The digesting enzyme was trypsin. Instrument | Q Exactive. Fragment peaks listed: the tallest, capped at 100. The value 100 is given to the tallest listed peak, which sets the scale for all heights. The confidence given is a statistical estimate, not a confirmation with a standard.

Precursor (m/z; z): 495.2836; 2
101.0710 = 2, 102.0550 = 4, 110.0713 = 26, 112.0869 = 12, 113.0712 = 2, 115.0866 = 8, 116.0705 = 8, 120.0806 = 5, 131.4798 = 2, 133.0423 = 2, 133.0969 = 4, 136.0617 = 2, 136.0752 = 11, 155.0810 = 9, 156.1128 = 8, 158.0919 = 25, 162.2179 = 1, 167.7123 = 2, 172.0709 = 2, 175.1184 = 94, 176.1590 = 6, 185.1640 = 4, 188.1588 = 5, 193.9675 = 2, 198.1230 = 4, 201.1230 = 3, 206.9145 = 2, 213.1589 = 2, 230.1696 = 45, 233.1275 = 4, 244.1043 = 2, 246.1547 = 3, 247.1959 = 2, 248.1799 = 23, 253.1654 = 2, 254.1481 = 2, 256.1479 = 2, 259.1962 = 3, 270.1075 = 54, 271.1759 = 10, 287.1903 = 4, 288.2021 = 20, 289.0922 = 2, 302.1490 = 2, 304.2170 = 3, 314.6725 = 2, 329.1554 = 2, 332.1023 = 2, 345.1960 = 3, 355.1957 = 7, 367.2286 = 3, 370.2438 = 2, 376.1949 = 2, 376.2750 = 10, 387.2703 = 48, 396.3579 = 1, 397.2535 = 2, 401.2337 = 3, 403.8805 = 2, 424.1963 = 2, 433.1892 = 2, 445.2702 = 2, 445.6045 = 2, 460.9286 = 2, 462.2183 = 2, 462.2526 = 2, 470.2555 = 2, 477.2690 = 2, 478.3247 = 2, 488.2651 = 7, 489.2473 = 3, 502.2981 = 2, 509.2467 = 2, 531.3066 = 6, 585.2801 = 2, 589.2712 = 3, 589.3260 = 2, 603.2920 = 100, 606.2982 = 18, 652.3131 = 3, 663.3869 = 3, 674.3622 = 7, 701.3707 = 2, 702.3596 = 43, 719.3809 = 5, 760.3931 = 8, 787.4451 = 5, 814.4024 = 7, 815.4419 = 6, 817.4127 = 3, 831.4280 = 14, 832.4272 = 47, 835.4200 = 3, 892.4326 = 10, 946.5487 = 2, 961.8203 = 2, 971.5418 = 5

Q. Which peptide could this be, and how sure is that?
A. [+229.1629]-GNSDVLR
Est. probability: 0.99
Other contenders: n/a

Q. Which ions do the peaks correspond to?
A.
175.1184,y1
288.2021,y2
387.2703,y3
502.2981,y4
589.3260,y5
287.1903,b1
401.2337,b2
488.2651,b3
603.2920,b4
702.3596,b5
815.4419,b6
158.0919,y1-NH3
271.1759,y2-NH3
370.2438,y3-NH3
470.2555,b3-H2O
585.2801,b4-H2O
259.1962,a1
674.3622,a5
787.4451,a6
185.1640,int VL-CO
213.1589,int VL
112.0869,immonium R-NH3
230.1696,tag ion

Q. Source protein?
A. Sidoreflexin (NEMVEDRAFT_v1g98958, A7RZJ3), residues 5 to 11.

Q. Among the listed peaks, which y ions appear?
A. y1, y2, y3, y4 and y5.